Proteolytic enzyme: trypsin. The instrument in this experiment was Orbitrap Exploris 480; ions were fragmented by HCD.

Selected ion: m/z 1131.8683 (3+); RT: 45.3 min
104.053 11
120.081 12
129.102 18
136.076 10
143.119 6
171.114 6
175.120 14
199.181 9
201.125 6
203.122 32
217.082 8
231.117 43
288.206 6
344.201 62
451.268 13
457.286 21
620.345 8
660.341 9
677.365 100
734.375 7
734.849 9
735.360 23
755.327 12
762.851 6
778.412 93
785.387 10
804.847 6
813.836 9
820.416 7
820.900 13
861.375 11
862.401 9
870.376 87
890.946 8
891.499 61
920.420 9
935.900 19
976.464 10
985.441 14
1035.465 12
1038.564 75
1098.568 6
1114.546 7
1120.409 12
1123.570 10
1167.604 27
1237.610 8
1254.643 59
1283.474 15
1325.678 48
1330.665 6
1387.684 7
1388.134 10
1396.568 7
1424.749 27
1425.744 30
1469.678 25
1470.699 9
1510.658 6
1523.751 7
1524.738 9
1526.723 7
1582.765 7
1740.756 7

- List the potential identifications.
  MVLLYDSDDREGETDMVVASEFITPEYIR (secure)

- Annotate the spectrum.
  175.12,y1
288.21,y2
451.27,y3
677.37,y5
778.41,y6
891.50,y7
1038.56,y8
1167.60,y9
1254.64,y10
1325.68,y11
1424.75,y12
231.12,b2
344.20,b3
457.29,b4
620.35,b5
870.38,b15++
935.90,b16++
985.44,b17++
660.34,y5-NH3
1237.61,y10-NH3
861.38,b15-H2O++
203.12,a2
143.12,int VA-CO
171.11,int VA
217.08,int TD
104.05,imm(M)
120.08,imm(F)
136.08,imm(Y)
1425.74,y12 iso1

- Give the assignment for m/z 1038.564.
  Peak m/z 1038.564 -> y8: the last 8 residues (FITPEYIR), charge 1+.